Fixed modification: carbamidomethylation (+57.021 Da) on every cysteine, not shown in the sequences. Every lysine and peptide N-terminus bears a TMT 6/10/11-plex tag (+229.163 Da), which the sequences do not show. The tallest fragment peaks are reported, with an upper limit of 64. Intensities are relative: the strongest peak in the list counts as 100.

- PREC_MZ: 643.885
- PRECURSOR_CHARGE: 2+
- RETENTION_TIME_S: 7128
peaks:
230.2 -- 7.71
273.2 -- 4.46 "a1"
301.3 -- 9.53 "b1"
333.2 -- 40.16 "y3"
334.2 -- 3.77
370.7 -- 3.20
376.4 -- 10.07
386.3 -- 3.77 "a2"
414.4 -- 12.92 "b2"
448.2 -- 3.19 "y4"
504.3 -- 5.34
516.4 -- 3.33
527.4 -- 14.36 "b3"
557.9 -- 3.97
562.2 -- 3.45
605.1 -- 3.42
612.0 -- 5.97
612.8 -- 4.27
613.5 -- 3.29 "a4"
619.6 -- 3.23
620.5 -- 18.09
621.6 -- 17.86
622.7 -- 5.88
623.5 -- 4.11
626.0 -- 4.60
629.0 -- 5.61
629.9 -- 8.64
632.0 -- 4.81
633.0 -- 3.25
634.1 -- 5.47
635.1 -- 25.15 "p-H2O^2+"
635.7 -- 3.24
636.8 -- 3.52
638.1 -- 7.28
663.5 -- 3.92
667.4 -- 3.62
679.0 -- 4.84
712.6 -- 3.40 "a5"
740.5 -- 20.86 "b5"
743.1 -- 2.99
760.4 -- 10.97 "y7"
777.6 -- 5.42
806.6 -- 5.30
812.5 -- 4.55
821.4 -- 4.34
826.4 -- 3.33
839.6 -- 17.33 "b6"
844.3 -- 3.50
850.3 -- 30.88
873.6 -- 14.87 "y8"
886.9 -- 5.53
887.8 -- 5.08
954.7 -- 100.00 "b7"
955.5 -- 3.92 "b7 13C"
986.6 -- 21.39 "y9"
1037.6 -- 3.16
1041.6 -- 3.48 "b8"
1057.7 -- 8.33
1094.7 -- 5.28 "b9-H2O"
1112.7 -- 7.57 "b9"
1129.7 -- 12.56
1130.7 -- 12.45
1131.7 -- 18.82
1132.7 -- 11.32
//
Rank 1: ALLNVVDSAR
Confidence: 0.99
Chemical formula: C53[13C]4H100N15[15N]O17
Calculated mass: 1285.7557 Da
Matched intensity: 52%
Backbone bonds with an ion: 8 of 9
Organism: Mus musculus
Order not fixed by the main ion series: N4-V5

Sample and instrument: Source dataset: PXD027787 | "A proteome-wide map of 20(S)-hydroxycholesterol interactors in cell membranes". In terms of species, the sample is from Mus musculus. Experimental condition: strain: NIH3T3; material: cell lysate; extract: biotinylated 20(S)-hydroxycholesterol probe pulldown; method: TMT6plex labelling, real-time search. The protease here was trypsin. Method used for fragmentation: CID. Fragment tolerance: 0.5 m/z.